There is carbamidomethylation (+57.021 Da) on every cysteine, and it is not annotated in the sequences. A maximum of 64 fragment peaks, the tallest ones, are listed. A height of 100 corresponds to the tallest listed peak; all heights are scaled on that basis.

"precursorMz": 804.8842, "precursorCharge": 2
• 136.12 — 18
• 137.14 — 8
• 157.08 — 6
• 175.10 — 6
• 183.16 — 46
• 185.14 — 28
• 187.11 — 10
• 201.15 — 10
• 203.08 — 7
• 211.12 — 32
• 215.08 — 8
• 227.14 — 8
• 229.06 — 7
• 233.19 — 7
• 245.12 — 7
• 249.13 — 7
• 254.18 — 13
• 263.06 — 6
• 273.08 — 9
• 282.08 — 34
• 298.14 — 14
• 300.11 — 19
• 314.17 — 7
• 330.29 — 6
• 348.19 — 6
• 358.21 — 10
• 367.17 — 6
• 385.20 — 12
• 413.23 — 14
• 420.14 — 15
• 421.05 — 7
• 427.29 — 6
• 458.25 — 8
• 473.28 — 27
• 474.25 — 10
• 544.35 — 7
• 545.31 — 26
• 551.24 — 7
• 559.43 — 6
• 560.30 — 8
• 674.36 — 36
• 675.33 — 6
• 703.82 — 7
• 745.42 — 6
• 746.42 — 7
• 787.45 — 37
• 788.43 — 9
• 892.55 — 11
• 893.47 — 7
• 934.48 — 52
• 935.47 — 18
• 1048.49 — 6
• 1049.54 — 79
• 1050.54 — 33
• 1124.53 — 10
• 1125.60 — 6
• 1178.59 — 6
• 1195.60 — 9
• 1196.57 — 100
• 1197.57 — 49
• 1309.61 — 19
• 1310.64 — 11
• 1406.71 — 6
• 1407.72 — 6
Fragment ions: 185.14 = y1; 298.14 = y2; 458.25 = y3; 545.31 = y4; 674.36 = y5; 787.45 = y6; 934.48 = y7; 1049.54 = y8; 1196.57 = y9; 1309.61 = y10; 703.82 = y11++; 203.08 = b2; 300.11 = b3; 413.23 = b4; 560.30 = b5; 675.33 = b6; 935.47 = b8; 1178.59 = y9-H2O; 282.08 = b3-H2O; 175.10 = a2; 385.20 = a4; 788.43 = y6 isotope; 1050.54 = y8 isotope; 1197.57 = y9 isotope; 1310.64 = y10 isotope
Proposed sequence: DSPLFDFIESCLR(+10) 0.99
Mods: a heavy SILAC label on R13
Formula: C65[13C]6H107N13[15N]4O23S
Error: +0.6 ppm
Protein's organism: Homo sapiens
Precursor neutral mass: 1607.754 Da

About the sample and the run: The biological material was derived from Homo sapiens. Mass spectrometer used: Orbitrap Fusion. Fragment masses are of low resolution, good to about 0.5 m/z.